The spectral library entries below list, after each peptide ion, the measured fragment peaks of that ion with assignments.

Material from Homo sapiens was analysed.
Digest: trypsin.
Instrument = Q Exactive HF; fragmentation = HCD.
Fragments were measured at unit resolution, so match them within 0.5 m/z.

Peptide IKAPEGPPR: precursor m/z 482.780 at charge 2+
[129.14]=59.0,[130.21]=4.9,[136.05]=8.0
[155.05]=5.4,[157.28]=2.3,[158.16]=2.7 <y1-17>
[159.02]=4.6,[175.20]=14.6 <y1>,[182.21]=3.2
[185.24]=10.1,[195.23]=4.5,[197.25]=4.4
[199.12]=5.7,[200.16]=3.5,[210.12]=2.8
[211.18]=2.4,[213.19]=3.7,[224.18]=2.5 <b2-18>
[225.21]=4.6 <b2-17>,[226.14]=3.0,[228.16]=21.1
[235.09]=5.9,[239.20]=2.7,[240.21]=2.3
[242.11]=17.3 <b2>,[249.18]=2.3,[253.19]=4.5
[255.09]=7.2,[268.15]=7.7,[269.51]=5.3
[270.20]=3.0,[271.23]=2.9,[272.27]=9.0 <y2>
[295.17]=6.6,[296.17]=3.3,[301.17]=2.7
[313.26]=17.1 <b3>,[324.21]=2.5,[325.20]=2.7
[326.76]=20.7 <y6^2>,[339.26]=3.3,[341.29]=3.0
[351.48]=2.3,[352.15]=4.5,[353.20]=5.0
[362.18]=3.2,[368.17]=4.8,[369.20]=4.2
[376.38]=5.5,[381.25]=5.8,[385.24]=5.3
[401.22]=4.1,[424.41]=3.0,[425.21]=5.4
[426.33]=5.0,[433.18]=5.4,[449.93]=2.8
[452.21]=7.8,[453.18]=4.5,[460.82]=7.0
[463.90]=2.4,[465.31]=4.8,[472.23]=3.7
[474.16]=15.6 <precursor-18^2>,[498.35]=3.8,[538.26]=3.8
[555.34]=16.2 <y5>,[556.37]=2.4 <y5+i>,[607.11]=2.3
[616.35]=2.5,[624.34]=2.3,[652.40]=100.0 <y6>
[653.43]=17.5 <y6+i>,[692.34]=4.2,[693.45]=2.4
[701.43]=5.4,[705.49]=3.6,[718.31]=3.1
[723.47]=71.0 <y7>,[724.48]=15.9 <y7+i>,[735.40]=7.1
[762.38]=3.6,[779.47]=2.8,[785.48]=7.5
[786.44]=4.4,[790.46]=6.4 <b8>,[791.56]=4.8
[805.42]=2.8,[808.42]=11.3,[809.46]=3.8
[848.52]=4.3,[851.47]=2.6 <y8>,[881.47]=9.4
[882.55]=7.5,[898.33]=2.4,[924.71]=3.9
[925.61]=3.4,[941.44]=2.6,[942.54]=18.2
[943.63]=4.0
Certainty: 99%